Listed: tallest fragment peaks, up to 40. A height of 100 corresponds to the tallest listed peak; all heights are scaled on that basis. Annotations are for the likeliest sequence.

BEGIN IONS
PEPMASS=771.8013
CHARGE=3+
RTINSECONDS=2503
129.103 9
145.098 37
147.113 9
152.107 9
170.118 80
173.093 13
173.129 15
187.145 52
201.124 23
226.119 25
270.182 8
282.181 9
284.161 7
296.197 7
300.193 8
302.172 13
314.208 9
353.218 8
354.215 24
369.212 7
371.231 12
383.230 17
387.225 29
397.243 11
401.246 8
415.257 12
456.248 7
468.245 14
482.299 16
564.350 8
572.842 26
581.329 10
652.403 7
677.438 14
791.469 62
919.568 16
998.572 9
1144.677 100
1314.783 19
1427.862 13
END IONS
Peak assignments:
* 147.113 = y1 +K
* 468.245 = y4 +TGY
* 581.329 = y5 +I
* 791.469 = y7 +PI
* 919.568 = y8 +K
* 1144.677 = y10 +PQ
* 572.842 = y10(2+)
* 1314.783 = y12 +GI
* 1427.862 = y13 +L
* 173.093 = b2 +TA
* 387.225 = b3 +K(+86.04)
* 129.103 = y1-H2O
* 369.212 = b3-H2O
* 456.248 = b4-H2O
* 145.098 = a2
* 173.129 = int. SL-CO
* 201.124 = int. SL
* 226.119 = int. PQ
* 270.182 = int. VLG
* 282.181 = int. SLV-H2O
* 284.161 = int. K(+86.04)S-H2O
* 296.197 = int. LVT-H2O
* 300.193 = int. SLV
* 302.172 = int. K(+86.04)S
* 314.208 = int. LVT
* 354.215 = int. PQK
* 371.231 = int. TVLG
* 397.243 = int. K(+86.04)SL-H2O
* 415.257 = int. K(+86.04)SL
* 482.299 = int. PIITG
* 564.350 = int. PQKPI
* 677.438 = int. PQKPII
Proposed sequence: TAK(+86.04)SLVTVLGIPQKPIITGYK (0.90)
PTMs: hydroxyisobutyrylation on K3 | Chemical formula: C108H185N25O30 | Share of listed intensity explained: 76% | Cleavages seen: 10 of 20 | From protein: Cell adhesion molecule 3 (Cadm3, Q99N28)

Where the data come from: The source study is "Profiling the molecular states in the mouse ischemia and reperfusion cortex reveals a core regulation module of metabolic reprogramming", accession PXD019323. The sample material stems from Mus musculus. Proteins were cut into peptides with trypsin. Spectra were recorded on Q Exactive Plus using HCD fragmentation.